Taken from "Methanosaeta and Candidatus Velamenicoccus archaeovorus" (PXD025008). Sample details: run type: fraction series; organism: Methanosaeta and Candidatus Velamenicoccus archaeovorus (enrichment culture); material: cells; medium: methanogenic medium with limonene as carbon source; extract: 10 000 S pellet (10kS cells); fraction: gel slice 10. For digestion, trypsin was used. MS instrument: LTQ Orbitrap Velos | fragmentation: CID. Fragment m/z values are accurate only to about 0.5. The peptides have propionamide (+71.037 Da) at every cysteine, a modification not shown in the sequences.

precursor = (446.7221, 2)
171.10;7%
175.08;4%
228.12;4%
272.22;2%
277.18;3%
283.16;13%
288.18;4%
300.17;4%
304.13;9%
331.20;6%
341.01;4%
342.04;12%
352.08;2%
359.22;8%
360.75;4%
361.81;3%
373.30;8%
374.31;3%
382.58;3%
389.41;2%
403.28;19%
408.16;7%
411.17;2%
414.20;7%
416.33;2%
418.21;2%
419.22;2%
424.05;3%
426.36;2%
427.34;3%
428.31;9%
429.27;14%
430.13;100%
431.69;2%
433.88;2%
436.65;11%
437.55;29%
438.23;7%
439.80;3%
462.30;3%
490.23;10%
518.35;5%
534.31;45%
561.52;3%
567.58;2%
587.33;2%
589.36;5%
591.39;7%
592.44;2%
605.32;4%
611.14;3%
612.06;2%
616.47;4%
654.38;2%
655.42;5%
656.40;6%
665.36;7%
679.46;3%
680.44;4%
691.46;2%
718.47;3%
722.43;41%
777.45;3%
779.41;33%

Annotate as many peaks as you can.
175.08 -> y1, 304.13 -> y2, 403.28 -> y3, 534.31 -> y4, 665.36 -> y5, 722.43 -> y6, 779.41 -> y7, 171.10 -> b2, 228.12 -> b3, 359.22 -> b4, 490.23 -> b5, 589.36 -> b6, 718.47 -> b7, 331.20 -> a4, 462.30 -> a5, 437.55 -> p-H2O++

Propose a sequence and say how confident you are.
LGGMMVER, secure

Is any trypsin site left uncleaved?
Count: 0.

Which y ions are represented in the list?
y1, y2, y3, y4, y5, y6 and y7.

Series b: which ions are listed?
b2, b3, b4, b5, b6 and b7.